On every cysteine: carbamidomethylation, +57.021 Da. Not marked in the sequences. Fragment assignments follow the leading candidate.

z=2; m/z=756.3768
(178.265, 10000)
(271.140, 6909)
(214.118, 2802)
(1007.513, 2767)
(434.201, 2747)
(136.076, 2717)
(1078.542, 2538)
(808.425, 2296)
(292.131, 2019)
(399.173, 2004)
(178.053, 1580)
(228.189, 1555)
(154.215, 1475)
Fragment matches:
- 136.076: immonium Y
- 214.118: b2
- 271.140: b3
- 434.201: b4
- 808.425: y6
- 1007.513: y8
- 1078.542: y9
Candidates:
- (+43.01)-VAGYAAQLEQYQK (prob. 40%)

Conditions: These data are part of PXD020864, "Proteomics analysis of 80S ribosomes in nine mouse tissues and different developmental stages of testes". The biological source of the sample is Mus musculus. Experimental condition: material: liver; time: adult; extract: 80S ribosome (monosome) proteins. The protease here was trypsin. Spectra from Orbitrap Fusion Lumos, fragmentation method HCD.